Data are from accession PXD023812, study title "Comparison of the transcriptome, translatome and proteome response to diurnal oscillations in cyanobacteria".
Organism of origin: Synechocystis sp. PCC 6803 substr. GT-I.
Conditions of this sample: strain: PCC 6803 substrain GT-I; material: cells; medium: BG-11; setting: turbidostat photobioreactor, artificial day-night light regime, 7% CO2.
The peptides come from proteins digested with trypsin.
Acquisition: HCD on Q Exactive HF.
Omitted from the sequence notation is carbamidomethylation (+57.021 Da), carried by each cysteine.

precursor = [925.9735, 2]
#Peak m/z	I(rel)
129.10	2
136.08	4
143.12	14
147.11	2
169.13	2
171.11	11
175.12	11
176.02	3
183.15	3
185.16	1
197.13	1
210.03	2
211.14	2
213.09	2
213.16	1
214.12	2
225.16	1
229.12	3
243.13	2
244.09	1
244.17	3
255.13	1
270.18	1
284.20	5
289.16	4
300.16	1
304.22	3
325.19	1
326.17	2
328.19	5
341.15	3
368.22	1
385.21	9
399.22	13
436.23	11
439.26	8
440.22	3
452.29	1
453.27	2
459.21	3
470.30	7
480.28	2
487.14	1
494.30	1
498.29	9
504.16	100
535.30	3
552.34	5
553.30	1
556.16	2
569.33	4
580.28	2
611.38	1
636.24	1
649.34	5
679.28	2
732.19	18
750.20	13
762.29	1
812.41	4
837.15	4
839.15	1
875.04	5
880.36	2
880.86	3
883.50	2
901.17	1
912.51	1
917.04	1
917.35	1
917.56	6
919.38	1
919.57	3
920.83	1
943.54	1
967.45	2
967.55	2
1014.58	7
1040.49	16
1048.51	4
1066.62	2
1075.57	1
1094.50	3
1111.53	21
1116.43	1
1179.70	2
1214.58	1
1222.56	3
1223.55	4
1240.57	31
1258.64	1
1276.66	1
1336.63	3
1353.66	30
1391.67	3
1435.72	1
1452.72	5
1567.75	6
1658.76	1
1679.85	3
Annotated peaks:
ion	m/z
imm(Y)	136.08
a2	143.12
b2	171.11
y1	175.12
internal-VI-CO	185.16
internal-VI	213.16
internal-NV	214.12
internal-LD	229.12
internal-IE	243.13
b3	284.20
y2	289.16
internal-LDV	328.19
b4	399.22
y3	436.23
a5	470.30
b5-H2O	480.28
b5	498.29
y4	535.30
b6	611.38
y5	649.34
y6	812.41
y8	1040.49
y9-NH3	1094.50
y9	1111.53
y10-H2O	1222.56
y10-NH3	1223.55
y10	1240.57
y11-NH3	1336.63
y11	1353.66
y12	1452.72
y13	1567.75
First choice: GILDVIEANNYNVFNR 99%
Mods: none | Chemical formula: C82H127N23O26 | Mass error: +0.1 ppm | Share of listed intensity explained: 46% | Bonds covered: 13 of 15 | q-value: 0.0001 | Protein: 15-cis-phytoene synthase (crtB, P37294) | Position in protein: 299-314 | Order not fixed by the main ion series: G1-I2